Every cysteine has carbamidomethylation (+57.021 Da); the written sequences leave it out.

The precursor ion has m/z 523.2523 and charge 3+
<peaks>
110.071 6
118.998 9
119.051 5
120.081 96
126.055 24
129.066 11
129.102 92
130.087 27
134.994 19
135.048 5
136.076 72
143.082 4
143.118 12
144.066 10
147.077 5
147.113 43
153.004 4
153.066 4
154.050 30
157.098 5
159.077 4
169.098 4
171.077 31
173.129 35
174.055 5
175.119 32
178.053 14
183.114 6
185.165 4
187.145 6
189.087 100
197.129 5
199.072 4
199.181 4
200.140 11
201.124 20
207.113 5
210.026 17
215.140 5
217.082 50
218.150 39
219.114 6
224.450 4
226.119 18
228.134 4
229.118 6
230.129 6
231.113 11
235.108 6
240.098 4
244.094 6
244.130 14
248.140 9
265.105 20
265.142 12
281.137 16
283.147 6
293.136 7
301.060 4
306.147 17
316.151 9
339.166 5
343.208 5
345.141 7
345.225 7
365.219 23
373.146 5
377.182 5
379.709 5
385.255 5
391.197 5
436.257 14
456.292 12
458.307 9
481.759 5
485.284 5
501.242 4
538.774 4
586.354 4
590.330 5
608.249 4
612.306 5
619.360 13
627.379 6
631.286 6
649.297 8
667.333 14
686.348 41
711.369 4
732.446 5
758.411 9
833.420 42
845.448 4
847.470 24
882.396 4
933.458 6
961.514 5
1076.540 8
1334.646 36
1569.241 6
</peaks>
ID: SEQFDKFYSAFAK
Posterior probability: 99%
PTMs: none
Calculated monoisotopic mass: 1566.7355 Da
Error: -0.2 ppm
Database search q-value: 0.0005
Species: Saccharomyces cerevisiae
Specificity: one end was not made by the enzyme
Residues the ladder does not order: S1-E2, Y8-S9
Peak identities:
imm(F): 120.081
y(1)-H2O: 129.102
y(1)-NH3: 130.087
imm(Y): 136.076
y(1): 147.113
SA internal: 159.077
y(3)^2: 183.114
a(2): 189.087
b(2)-H2O: 199.072
y(2)-H2O: 200.140
y(2)-NH3: 201.124
b(2): 217.082
y(2): 218.150
AF internal: 219.114
DK internal: 244.130
SAF internal: 306.147
b(3): 345.141
y(3): 365.219
SAFA internal: 377.182
FDK internal: 391.197
y(4): 436.257
y(9)^2: 538.774
y(10)^2: 612.306
y(11)-H2O^2: 667.333
y(6): 686.348
y(7): 833.420
b(7): 882.396
y(8): 961.514
y(9): 1076.540
y(11)-NH3: 1334.646

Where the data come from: Species listed for the study: Chlamydomonas reinhardtii and Saccharomyces cerevisiae. The sample: material: cell lysate; medium: full medium with 2% glucose; extract: GFP-Trap co-immunoprecipitation, on-bead tryptic digest. Digestion was done with trypsin. Acquired on Q Exactive HF. Processing: isotope clusters collapsed and converted to charge 1; other peaks left as measured.